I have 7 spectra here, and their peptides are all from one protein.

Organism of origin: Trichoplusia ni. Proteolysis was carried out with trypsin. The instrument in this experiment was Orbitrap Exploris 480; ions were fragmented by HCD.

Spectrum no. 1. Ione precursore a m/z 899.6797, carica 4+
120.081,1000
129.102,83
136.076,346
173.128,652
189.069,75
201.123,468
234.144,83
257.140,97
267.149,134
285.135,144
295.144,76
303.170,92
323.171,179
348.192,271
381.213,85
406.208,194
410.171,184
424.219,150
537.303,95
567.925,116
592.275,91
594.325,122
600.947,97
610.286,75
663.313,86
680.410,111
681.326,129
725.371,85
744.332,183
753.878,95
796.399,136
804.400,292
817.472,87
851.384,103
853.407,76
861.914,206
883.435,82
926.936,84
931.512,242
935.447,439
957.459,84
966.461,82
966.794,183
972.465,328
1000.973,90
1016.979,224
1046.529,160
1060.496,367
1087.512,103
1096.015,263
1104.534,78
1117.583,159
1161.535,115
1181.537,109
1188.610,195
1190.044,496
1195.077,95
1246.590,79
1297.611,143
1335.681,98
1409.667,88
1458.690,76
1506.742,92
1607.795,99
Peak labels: 680.410: y5; 817.472: y6; 931.512: y7; 1046.529: y8; 1117.583: y9; 1188.610: y10; 1335.681: y11; 725.371: y12^2; 1506.742: y13; 753.878: y13^2; 1607.795: y14; 804.400: y14^2; 861.914: y15^2; 935.447: y16^2; 1016.979: y17^2; 1060.496: y18^2; 1096.015: y19^2; 1161.535: y20^2; 1190.044: y21^2; 1246.590: y22^2; 1409.667: y25^2; 972.465: y26^3; 201.123: b2; 348.192: b3; 610.286: b5; 681.326: b6; 1104.534: b10; 129.102: y1-H2O; 853.407: y15-NH3^2; 926.936: y16-NH3^2; 1181.537: y21-NH3^2; 592.275: b5-H2O; 663.313: b6-H2O; 1087.512: b10-NH3; 173.128: a2; 189.069: int GM; 267.149: int FF-CO; 295.144: int FF; 323.171: int PPQ; 410.171: int FFD; 424.219: int PPQT; 537.303: int PPQTI; 594.325: int PPQTIG; 120.081: F immonium; 136.076: Y immonium
Rank 1: SLFFDAPPQTIGMASYFDTGNFAADNHYRITK
Probability: 99%
Competing matches: none

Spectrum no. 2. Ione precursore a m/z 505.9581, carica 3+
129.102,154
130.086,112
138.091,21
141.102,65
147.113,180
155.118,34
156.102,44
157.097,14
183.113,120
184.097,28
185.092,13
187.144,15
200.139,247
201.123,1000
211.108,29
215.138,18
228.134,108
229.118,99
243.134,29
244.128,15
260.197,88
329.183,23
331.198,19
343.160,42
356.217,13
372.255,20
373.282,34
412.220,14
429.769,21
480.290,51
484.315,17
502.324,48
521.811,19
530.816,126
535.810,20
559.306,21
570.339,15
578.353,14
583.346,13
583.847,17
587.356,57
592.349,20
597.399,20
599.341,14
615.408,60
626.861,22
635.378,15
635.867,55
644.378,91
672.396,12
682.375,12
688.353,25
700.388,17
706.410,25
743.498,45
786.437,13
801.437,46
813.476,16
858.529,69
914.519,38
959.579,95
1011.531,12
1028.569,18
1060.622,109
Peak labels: 147.113: y1; 260.197: y2; 373.282: y3; 187.144: y3^2; 502.324: y4; 615.408: y5; 743.498: y6; 372.255: y6^2; 858.529: y7; 429.769: y7^2; 959.579: y8; 480.290: y8^2; 1060.622: y9; 530.816: y9^2; 587.356: y10^2; 644.378: y11^2; 229.118: b2; 343.160: b3; 129.102: y1-H2O; 130.086: y1-NH3; 484.315: y4-H2O; 597.399: y5-H2O; 521.811: y9-H2O^2; 578.353: y10-H2O^2; 635.378: y11-H2O^2; 635.867: y11-NH3^2; 211.108: b2-H2O; 201.123: a2; 200.139: int LN-CO; 215.138: int LT; 228.134: int LN; 243.134: int IE; 244.128: int DK; 329.183: int NLT; 356.217: int IEL
Rank 1: DLNLTTDKIELLK
Probability: 99%
Competing matches: none

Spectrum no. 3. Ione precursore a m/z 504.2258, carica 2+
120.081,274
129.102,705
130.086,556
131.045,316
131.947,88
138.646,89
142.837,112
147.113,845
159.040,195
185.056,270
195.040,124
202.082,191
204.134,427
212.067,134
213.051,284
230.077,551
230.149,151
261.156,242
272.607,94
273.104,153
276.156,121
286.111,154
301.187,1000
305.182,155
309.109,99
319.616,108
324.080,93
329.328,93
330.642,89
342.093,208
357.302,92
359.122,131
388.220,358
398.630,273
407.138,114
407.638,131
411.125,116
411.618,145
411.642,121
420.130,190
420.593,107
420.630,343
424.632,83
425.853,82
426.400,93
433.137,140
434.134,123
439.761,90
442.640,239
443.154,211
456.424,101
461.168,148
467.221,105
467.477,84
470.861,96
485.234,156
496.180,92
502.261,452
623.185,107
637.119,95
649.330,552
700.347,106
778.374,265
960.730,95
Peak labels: 147.113: y1; 204.134: y2; 301.187: y3; 388.220: y4; 502.261: y5; 649.330: y6; 778.374: y7; 230.077: b2; 359.122: b3; 129.102: y1-H2O; 130.086: y1-NH3; 485.234: y5-NH3; 212.067: b2-H2O; 213.051: b2-NH3; 342.093: b3-NH3; 202.082: a2; 120.081: F immonium
Rank 1: DNEFNSPGK
Probability: 99%
Competing matches: none

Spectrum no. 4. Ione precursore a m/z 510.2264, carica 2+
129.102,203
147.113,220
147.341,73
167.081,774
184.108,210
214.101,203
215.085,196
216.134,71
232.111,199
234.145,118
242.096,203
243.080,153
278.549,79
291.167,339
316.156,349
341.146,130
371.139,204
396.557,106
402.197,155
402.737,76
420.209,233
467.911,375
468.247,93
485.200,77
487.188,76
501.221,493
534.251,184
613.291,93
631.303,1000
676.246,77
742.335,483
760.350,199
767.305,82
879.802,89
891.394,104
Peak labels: 147.113: y1; 234.145: y2; 291.167: y3; 420.209: y4; 534.251: y5; 631.303: y6; 316.156: y6^2; 760.350: y7; 891.394: y8; 129.102: y1-H2O; 216.134: y2-H2O; 402.197: y4-H2O; 613.291: y6-H2O; 742.335: y7-H2O; 242.096: b2-H2O; 243.080: b2-NH3; 371.139: b3-H2O; 232.111: a2; 501.221: precursor-H2O^2; 341.146: int EPN; 485.200: int PNEGS
Rank 1: QMEPNEGSK
Probability: 99%
Competing matches: none

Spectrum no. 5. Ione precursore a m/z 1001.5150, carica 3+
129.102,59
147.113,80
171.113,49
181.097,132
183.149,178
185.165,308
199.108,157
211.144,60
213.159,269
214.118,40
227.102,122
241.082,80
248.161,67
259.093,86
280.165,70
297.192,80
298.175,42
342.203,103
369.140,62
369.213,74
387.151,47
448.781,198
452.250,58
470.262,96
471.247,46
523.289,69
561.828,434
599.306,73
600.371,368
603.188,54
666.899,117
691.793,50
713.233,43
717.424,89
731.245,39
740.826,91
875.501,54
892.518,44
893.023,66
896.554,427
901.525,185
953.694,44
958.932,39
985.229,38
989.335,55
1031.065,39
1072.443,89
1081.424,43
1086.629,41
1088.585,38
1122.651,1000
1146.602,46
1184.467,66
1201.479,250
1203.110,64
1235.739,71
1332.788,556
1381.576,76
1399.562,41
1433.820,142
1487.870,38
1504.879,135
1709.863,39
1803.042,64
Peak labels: 147.113: y1; 248.161: y2; 600.371: y6; 896.554: y9; 448.781: y9^2; 1122.651: y11; 561.828: y11^2; 1235.739: y12; 1332.788: y13; 666.899: y13^2; 1433.820: y14; 717.424: y14^2; 1504.879: y15; 901.525: y18^2; 213.159: b2; 342.203: b3; 471.247: b4; 599.306: b5; 1072.443: b9; 1201.479: b10; 129.102: y1-H2O; 892.518: y18-H2O^2; 893.023: y18-NH3^2; 1184.467: b10-NH3; 1381.576: b12-H2O; 185.165: a2; 171.113: int VA; 181.097: int PT-H2O; 183.149: int PI-CO; 199.108: int PT; 211.144: int PI; 227.102: int EP; 241.082: int EE-H2O; 259.093: int EE; 280.165: int PTV-H2O; 297.192: int PAK; 298.175: int PTV; 369.140: int EEQ-H2O; 369.213: int PTVA; 387.151: int EEQ; 470.262: int PTVAT; 523.289: int PEPAK
Rank 1: LVEEQNDDEEPTVATPIPEPAKPAALTK
Probability: 99%
Competing matches: none

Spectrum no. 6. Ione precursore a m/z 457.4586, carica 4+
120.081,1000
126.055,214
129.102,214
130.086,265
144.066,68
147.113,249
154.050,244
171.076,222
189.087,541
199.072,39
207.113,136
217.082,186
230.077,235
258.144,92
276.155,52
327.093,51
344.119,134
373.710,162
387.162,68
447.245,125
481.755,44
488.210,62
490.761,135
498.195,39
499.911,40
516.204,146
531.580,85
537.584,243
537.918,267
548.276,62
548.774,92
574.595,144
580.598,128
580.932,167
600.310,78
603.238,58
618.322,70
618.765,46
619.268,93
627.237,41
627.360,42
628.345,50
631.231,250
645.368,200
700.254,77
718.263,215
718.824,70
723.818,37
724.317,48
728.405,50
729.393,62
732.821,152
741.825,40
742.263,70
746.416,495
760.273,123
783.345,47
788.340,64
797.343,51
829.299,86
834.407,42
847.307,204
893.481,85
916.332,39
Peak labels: 147.113: y1; 276.155: y2; 645.368: y5; 746.416: y6; 373.710: y6^2; 893.481: y7; 447.245: y7^2; 490.761: y8^2; 548.276: y9^2; 537.584: y13^3; 580.598: y14^3; 217.082: b2; 488.210: b4; 603.238: b5; 847.307: b7; 129.102: y1-H2O; 130.086: y1-NH3; 258.144: y2-H2O; 627.360: y5-H2O; 628.345: y5-NH3; 728.405: y6-H2O; 729.393: y6-NH3; 481.755: y8-H2O^2; 199.072: b2-H2O; 829.299: b7-H2O; 916.332: b8-H2O; 189.087: a2; 387.162: int DRD; 516.204: int EDRD; 120.081: F immonium; 537.918: y13^3 13C; 580.932: y14^3 13C
Rank 1: SEDRDEDSFTNRVEK
Probability: 99%
Competing matches: none

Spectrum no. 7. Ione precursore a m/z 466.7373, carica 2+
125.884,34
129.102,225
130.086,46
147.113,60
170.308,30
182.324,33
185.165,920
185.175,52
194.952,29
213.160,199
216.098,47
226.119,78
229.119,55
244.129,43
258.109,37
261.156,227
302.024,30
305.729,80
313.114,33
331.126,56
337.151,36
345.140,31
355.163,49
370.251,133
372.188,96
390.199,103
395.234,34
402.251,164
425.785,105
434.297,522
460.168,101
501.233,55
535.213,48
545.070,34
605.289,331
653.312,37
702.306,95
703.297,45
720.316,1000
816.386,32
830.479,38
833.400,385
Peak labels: 147.113: y1; 261.156: y2; 390.199: y3; 605.289: y5; 720.316: y6; 833.400: y7; 213.160: b2; 129.102: y1-H2O; 130.086: y1-NH3; 244.129: y2-NH3; 372.188: y3-H2O; 501.233: y4-NH3; 702.306: y6-H2O; 185.165: a2; 216.098: int SQ; 229.119: int LD; 258.109: int QE; 313.114: int DSQ-H2O; 331.126: int DSQ; 345.140: int SQE; 460.168: int DSQE
Rank 1: VLDSQENK
Probability: 99%
Competing matches: none

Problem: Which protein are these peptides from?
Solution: Uncharacterized protein LOC113508942 isoform X1 (LOC113508942, A0A7E5X5Q3).